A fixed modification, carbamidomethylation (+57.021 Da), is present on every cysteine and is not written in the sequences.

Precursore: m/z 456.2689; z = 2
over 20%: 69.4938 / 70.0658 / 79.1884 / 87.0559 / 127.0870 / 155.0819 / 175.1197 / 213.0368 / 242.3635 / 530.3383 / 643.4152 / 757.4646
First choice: GPNIELLR (confidence 0.50) or GPNLELLR (confidence 0.50)
Mass alone cannot separate the I and L versions.
Peak identities (top candidate): 70.0658 -> P immonium | 87.0559 -> N immonium | 127.0870 -> a2 | 155.0819 -> b2 | 175.1197 -> y1 | 530.3383 -> y4 | 643.4152 -> y5 | 757.4646 -> y6

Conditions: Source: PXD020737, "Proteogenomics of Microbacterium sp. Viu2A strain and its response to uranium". Species sampled: Microbacterium sp. Cleaved with trypsin. The measurements were made on Q Exactive HF.